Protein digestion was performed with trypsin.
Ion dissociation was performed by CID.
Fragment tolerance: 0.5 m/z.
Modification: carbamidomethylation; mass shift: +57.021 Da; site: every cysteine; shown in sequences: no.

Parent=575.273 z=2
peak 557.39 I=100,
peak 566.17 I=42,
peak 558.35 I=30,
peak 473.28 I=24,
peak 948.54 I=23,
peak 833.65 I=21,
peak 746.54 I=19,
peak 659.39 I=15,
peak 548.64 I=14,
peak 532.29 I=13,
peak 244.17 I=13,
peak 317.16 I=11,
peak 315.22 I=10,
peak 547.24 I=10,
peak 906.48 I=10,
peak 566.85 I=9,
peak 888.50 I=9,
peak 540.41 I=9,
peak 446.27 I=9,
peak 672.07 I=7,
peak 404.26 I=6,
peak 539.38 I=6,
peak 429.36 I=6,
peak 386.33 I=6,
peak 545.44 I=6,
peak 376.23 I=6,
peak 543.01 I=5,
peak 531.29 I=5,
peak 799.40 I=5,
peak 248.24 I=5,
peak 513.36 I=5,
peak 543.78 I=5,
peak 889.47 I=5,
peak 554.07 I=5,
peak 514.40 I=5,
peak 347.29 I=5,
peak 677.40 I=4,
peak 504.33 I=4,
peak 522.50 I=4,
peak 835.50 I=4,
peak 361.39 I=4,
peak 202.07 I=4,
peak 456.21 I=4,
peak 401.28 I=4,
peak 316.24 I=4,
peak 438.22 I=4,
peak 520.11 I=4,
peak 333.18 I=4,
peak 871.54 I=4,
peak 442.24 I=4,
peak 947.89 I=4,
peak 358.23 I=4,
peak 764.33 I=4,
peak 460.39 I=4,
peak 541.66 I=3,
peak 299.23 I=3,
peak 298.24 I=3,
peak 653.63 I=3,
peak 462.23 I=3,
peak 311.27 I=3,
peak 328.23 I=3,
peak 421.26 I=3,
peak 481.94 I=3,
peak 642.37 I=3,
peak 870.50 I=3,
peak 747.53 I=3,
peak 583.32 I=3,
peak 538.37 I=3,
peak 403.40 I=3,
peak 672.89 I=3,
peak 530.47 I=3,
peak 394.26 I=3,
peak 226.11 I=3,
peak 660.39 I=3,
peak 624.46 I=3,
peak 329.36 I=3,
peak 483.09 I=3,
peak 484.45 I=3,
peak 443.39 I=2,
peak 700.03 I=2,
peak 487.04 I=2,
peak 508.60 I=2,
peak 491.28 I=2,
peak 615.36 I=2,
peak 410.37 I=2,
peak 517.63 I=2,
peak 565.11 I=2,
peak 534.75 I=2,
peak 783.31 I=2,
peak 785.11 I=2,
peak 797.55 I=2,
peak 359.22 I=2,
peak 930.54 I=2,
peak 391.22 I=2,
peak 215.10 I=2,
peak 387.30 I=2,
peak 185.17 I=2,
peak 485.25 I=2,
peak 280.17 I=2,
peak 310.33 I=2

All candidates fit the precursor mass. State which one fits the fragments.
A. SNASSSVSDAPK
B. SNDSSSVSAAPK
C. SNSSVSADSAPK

B fits best.

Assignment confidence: 0.99
Fragment annotation: 244.17: y2, 315.22: y3, 659.39: y7, 746.54: y8, 833.65: y9, 948.54: y10, 202.07: b2, 317.16: b3, 404.26: b4, 491.28: b5, 677.40: b7, 764.33: b8, 835.50: b9, 906.48: b10, 930.54: y10-18, 185.17: b2-17, 299.23: b3-18, 888.50: b10-18, 376.23: a4, 473.28: y5 or b5-18, 566.17: prec-18^2, 747.53: y8 isotope